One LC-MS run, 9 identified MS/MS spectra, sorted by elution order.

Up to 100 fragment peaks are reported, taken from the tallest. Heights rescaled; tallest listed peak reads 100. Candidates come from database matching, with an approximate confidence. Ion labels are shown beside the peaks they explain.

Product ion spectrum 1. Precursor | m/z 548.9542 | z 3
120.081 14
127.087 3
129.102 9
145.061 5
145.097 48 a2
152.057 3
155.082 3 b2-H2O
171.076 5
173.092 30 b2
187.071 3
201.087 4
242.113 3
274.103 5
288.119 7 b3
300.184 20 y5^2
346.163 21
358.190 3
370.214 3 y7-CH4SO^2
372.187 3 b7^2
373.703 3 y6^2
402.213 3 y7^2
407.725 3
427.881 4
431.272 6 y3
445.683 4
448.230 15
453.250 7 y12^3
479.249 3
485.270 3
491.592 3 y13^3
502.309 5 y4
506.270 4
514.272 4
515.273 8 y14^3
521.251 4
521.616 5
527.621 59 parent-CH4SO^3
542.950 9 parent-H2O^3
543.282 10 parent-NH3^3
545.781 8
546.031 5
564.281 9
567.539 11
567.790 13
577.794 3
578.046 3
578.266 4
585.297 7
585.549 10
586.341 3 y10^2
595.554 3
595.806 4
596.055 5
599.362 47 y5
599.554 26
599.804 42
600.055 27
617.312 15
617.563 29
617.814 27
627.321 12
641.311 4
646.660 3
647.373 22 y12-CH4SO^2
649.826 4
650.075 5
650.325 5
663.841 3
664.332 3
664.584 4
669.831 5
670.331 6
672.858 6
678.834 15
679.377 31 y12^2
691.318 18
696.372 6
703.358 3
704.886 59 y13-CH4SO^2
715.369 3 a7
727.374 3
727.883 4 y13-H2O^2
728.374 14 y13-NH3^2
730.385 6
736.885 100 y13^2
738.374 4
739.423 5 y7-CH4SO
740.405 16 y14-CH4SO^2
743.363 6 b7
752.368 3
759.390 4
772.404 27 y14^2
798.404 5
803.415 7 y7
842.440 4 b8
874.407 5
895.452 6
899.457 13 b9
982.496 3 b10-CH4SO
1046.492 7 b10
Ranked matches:
1) TADGERLVGM[+15.9949]PAKRQ (99%)

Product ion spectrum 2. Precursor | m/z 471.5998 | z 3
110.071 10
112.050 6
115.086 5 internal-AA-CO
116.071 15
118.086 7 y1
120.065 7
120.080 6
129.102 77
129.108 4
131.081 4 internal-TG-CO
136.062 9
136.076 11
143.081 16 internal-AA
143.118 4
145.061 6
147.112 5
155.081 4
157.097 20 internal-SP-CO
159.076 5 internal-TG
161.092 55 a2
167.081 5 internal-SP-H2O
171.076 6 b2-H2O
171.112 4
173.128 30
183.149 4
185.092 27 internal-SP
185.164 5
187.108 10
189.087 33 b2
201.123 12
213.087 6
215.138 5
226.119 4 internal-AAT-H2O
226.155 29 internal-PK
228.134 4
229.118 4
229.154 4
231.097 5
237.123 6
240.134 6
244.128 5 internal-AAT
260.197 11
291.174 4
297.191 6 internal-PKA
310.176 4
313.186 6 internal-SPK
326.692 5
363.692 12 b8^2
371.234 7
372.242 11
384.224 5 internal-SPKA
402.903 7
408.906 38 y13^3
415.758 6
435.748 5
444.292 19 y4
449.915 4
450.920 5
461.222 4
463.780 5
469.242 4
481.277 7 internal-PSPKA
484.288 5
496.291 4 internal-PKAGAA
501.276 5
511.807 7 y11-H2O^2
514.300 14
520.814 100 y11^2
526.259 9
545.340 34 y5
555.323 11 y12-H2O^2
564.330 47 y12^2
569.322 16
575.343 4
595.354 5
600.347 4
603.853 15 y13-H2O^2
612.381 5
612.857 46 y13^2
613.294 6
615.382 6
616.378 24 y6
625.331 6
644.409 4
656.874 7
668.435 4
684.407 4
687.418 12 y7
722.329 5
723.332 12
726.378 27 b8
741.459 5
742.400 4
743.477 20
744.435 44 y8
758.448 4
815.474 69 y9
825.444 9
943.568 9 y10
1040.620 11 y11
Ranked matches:
1) TSPSPKAGAATGRIV (99%)

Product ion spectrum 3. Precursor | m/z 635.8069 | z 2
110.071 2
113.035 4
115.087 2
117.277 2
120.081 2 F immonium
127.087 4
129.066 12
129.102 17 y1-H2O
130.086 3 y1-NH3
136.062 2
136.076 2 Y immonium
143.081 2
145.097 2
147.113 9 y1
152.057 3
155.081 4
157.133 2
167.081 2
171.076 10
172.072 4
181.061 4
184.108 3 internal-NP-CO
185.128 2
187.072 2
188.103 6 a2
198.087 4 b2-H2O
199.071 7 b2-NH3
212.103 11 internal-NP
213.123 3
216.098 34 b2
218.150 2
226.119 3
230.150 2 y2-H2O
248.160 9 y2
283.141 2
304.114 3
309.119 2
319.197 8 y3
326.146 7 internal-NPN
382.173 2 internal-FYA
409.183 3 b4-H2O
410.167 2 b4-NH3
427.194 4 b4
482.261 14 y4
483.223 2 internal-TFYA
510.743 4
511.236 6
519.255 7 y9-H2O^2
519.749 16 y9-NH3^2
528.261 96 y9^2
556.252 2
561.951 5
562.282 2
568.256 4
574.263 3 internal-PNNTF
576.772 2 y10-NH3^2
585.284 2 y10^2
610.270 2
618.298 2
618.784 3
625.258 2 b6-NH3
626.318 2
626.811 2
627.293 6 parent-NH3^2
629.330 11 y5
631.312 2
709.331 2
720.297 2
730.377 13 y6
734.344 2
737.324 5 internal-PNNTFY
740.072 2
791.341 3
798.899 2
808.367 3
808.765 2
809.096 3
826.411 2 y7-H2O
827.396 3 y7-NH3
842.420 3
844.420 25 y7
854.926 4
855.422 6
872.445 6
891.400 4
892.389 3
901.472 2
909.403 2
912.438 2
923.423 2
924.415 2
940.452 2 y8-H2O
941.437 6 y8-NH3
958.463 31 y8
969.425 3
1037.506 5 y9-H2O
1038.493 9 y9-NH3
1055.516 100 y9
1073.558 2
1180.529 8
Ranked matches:
1) TNPNNTFYATK (99%)

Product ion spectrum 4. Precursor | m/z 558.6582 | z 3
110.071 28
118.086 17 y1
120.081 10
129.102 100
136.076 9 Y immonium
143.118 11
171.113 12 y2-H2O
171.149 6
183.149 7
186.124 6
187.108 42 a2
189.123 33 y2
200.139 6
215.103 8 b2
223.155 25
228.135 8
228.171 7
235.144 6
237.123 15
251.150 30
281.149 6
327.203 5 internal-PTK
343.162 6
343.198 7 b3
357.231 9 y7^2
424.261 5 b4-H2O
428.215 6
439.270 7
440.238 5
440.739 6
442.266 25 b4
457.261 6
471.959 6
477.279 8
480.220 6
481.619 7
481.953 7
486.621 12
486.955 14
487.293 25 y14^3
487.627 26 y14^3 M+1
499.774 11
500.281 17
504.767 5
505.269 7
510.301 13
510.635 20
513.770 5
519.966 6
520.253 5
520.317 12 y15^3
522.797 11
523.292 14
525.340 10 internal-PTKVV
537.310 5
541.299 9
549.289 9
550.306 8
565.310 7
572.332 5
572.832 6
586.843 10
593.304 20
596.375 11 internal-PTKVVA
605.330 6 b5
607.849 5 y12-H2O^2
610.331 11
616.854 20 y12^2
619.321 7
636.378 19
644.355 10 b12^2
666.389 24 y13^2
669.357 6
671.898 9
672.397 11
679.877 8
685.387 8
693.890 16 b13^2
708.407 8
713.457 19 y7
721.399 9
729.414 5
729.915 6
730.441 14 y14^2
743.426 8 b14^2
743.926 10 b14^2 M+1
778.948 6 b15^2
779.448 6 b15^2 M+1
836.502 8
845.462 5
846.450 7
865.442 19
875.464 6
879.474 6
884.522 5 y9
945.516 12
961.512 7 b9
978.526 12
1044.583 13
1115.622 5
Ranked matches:
1) DVKVYGKGNPTKVVAV (99%)

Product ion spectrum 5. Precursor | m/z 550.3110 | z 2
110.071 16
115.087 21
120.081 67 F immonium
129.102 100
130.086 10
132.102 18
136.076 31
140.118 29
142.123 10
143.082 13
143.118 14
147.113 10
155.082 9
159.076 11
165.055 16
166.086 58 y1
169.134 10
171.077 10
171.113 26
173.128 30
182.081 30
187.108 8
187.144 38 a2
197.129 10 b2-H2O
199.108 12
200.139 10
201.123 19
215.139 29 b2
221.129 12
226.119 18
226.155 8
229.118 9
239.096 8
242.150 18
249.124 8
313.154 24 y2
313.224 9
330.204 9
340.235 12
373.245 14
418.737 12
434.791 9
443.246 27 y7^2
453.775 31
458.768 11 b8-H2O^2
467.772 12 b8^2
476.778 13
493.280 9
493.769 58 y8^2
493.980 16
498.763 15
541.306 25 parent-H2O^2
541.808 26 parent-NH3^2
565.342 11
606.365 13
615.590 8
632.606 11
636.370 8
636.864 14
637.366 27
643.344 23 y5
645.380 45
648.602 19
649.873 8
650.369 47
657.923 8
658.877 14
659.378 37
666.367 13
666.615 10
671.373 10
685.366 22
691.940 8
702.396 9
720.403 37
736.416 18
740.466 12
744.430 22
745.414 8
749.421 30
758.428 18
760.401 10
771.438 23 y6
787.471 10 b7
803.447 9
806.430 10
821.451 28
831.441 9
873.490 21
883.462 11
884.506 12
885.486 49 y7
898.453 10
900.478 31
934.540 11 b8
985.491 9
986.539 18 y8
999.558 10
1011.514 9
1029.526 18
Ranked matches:
1) LTNKKTTFF (99%)

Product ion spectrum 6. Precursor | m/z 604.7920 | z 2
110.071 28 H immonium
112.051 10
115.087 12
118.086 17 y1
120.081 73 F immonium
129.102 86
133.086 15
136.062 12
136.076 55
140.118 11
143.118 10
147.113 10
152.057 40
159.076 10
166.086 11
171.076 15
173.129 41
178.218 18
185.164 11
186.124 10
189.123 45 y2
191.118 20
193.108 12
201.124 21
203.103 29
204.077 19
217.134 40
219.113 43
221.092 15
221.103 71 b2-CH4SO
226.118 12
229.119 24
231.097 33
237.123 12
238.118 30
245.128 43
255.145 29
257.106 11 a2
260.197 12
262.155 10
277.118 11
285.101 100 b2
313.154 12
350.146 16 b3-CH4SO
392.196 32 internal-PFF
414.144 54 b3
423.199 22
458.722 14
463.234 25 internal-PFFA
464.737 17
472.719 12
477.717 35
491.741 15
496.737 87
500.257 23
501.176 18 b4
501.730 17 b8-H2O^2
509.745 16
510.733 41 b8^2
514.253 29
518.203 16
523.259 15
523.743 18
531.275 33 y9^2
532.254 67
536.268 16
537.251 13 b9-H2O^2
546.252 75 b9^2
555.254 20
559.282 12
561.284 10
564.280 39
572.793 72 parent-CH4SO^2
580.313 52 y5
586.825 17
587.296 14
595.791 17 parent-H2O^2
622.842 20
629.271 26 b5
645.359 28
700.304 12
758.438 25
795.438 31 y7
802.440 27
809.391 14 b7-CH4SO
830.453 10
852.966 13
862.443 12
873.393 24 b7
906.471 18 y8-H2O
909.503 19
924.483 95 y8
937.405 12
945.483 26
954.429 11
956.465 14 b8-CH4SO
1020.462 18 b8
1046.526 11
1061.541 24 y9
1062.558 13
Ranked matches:
1) M[+15.9949]HESKPFFAV (99%)

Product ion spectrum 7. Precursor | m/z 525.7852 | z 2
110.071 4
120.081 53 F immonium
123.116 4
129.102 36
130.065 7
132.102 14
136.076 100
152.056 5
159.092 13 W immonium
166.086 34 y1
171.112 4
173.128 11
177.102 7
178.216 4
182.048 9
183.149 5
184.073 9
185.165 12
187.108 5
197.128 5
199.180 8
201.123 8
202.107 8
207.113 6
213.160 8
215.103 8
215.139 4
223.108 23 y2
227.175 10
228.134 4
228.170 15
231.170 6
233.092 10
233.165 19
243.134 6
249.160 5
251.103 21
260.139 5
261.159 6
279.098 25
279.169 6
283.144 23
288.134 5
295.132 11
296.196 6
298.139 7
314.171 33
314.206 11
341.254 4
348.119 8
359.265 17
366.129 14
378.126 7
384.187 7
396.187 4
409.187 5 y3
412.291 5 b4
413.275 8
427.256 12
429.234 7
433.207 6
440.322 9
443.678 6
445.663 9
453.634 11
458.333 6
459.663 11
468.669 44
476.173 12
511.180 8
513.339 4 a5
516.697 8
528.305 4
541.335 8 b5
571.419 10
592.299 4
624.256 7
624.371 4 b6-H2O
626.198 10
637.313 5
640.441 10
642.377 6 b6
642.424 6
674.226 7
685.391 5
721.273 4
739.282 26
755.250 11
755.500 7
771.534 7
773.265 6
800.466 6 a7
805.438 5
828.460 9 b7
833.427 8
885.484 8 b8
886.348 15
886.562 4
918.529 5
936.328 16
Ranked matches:
1) KAVLETWGF (99%)

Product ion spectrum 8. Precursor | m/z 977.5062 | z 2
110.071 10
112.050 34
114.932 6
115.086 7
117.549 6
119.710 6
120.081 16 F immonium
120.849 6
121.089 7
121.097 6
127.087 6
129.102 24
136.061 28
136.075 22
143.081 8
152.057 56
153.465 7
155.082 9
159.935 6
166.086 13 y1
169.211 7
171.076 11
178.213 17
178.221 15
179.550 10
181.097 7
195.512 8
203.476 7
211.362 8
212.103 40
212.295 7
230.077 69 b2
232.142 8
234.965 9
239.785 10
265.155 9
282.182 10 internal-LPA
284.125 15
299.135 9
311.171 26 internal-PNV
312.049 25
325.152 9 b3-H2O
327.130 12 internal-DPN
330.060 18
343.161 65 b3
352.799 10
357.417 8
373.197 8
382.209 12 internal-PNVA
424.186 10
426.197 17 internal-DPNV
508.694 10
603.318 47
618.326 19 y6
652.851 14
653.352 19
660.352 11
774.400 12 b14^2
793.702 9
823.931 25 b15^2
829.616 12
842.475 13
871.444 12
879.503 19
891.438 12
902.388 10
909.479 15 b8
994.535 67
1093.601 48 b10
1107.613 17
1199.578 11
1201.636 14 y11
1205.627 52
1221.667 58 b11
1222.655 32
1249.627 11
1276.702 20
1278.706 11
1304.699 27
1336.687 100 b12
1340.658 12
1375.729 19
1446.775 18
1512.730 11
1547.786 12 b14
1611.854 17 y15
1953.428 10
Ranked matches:
1) NDLPALERALQDPNVAAF (99%)

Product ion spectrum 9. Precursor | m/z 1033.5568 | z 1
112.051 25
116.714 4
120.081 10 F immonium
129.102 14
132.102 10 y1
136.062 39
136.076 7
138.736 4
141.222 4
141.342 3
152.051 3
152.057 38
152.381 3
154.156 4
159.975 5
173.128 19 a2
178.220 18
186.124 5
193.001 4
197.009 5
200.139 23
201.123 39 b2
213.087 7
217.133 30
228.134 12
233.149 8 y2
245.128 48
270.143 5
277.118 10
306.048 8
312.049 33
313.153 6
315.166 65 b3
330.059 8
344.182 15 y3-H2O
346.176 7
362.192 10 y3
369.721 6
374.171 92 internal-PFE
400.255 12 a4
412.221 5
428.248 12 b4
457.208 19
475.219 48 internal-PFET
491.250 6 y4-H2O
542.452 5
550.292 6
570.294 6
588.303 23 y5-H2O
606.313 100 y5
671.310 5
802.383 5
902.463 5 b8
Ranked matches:
1) SLNIPFETL (99%)

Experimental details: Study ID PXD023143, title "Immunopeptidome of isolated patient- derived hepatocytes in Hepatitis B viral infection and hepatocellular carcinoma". The sample is from Homo sapiens. Recorded for this sample: extract: HLA-I bound peptides (immunoprecipitation). The peptides were not produced by a protease digestion step. Fragmentation was carried out by HCD, with Orbitrap Fusion Lumos as the instrument.